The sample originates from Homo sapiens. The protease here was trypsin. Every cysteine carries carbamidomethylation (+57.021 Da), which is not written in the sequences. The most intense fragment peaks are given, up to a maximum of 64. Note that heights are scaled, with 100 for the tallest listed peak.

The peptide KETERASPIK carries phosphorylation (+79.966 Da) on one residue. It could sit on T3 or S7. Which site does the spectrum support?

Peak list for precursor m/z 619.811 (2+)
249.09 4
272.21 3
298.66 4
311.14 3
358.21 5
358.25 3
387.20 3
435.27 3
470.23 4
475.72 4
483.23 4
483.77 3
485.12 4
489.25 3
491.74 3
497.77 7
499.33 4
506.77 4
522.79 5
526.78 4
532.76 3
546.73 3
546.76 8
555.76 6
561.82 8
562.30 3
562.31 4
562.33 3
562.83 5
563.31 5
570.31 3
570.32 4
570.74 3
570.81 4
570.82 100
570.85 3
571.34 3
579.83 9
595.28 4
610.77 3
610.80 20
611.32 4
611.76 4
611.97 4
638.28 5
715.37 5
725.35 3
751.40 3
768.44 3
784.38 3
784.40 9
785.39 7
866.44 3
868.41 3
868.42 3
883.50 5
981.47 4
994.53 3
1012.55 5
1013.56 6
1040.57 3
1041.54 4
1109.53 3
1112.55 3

Fits S7, not T3: y5 at 595.28 and b6 at 715.37. The modification lies on S7, hence KETERAS(+79.97)PIK.

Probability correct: 99%
Peaks accounted for:
m/z 570.82: precursor-H3PO4^2
m/z 610.80: precursor-H2O^2
m/z 784.40: b7-H3PO4
m/z 546.76: b9^2
m/z 497.77: b9-H3PO4^2
m/z 555.76: y9^2
m/z 1013.56: y9-H3PO4 13C
m/z 883.50: y8-H3PO4
m/z 715.37: b6
m/z 1012.55: y9-H3PO4
m/z 981.47: y8
m/z 595.28: y5
m/z 470.23: b4-H2O
m/z 506.77: y9-H3PO4^2
m/z 994.53: b9-H3PO4